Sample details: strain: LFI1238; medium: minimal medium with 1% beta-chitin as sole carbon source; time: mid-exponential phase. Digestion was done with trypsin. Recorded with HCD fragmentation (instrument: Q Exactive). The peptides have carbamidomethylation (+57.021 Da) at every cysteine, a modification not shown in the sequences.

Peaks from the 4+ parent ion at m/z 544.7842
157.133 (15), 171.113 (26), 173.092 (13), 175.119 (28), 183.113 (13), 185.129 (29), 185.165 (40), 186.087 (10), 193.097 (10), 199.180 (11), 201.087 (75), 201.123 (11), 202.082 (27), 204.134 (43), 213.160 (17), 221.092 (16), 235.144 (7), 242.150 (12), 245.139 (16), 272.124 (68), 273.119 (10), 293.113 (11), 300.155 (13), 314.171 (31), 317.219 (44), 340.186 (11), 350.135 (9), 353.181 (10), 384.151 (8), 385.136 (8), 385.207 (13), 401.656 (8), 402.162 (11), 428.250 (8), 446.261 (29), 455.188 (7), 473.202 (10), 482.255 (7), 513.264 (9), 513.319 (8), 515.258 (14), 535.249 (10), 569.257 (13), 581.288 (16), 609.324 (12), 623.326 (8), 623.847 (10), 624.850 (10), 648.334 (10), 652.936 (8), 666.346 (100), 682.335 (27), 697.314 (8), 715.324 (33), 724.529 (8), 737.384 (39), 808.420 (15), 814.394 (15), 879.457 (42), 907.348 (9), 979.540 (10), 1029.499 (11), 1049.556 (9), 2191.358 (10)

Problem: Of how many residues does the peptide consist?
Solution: Number of residues: 22.

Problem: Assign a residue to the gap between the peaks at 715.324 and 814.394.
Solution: Measured gap 99.070 versus residue mass 99.068: a match to valine (V).

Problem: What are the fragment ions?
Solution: 204.134 is y2 +GK | 317.219 is y3 +L | 446.261 is y4 +E | 609.324 is y5 +Y | 666.346 is y6 +G | 737.384 is y7 +A | 808.420 is y8 +A | 879.457 is y9 +A | 1049.556 is y11 +AV | 202.082 is b2 +SN | 273.119 is b3 +A | 402.162 is b4 +E | 473.202 is b5 +A | 715.324 is b7 +LE | 814.394 is b8 +V | 428.250 is y4-18 | 648.334 is y6-18 | 581.288 is y12-17(2+) | 384.151 is b4-18 | 385.136 is b4-17 | 455.188 is b5-18 | 569.257 is b6-17 | 697.314 is b7-18 | 157.133 is int. AL-28 | 171.113 is int. AV | 173.092 is int. AE-28 | 185.129 is int. AL | 185.165 is int. VI-28 | 186.087 is int. NA | 193.097 is int. GY-28 | 201.087 is int. AE | 213.160 is int. VI | 221.092 is int. GY | 242.150 is int. AVA | 272.124 is int. AEA | 293.113 is int. YE | 300.155 is int. EAV | 314.171 is int. EAL | 350.135 is int. GYE | 385.207 is int. AEAL

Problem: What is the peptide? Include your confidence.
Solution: SNAEALEVIAEAVAAAGYELGK (99%)